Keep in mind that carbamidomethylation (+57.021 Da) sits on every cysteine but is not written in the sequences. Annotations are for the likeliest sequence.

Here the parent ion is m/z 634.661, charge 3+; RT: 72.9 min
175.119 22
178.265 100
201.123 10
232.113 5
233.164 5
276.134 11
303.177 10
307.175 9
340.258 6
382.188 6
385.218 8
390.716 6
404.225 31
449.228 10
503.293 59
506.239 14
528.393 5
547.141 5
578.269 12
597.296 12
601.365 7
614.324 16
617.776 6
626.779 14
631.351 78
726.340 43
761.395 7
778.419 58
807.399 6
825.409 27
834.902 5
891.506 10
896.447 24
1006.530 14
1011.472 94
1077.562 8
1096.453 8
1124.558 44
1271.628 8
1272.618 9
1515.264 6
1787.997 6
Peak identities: y1 = 175.119, a2 = 201.123, int(FQ) = 276.134, y2 = 303.177, y5-H2O++ = 307.175, b3 = 385.218, y3 = 404.225, y4 = 503.293, b9++ = 506.239, b5 = 597.296, y5-NH3 = 614.324, y5 = 631.351, b6 = 726.340, y6-NH3 = 761.395, y6 = 778.419, b7-H2O = 807.399, b7 = 825.409, y7 = 891.506, b8 = 896.447, y8 = 1006.530, b9 = 1011.472, y9 = 1077.562, b10 = 1124.558, b11 = 1271.628
Proposed sequence: DLRPDEVADLFQVTQR, high
Mods: none
Formula: C82H132N24O28
Calculated mass: 1900.9643 Da
Share of listed intensity explained: 74%
Cleavages seen: 12 of 15
Neutral mass: 1900.961 Da

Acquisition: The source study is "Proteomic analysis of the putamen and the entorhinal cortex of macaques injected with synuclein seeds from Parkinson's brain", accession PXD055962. Baboons were injected in the striatum with small or large alpha-synuclein proteopathic seeds purified from Parkinson's disease brains to study prion-like spreading in primates. Proteomics of the putamen (local) and entorhinal cortex (distant) was performed to assess temporal and spatial responses to seed injection. Recorded for this sample: organism: Papio (baboon). Proteins were subjected to digestion with trypsin. Instrument: Orbitrap Fusion Lumos; fragmentation: HCD.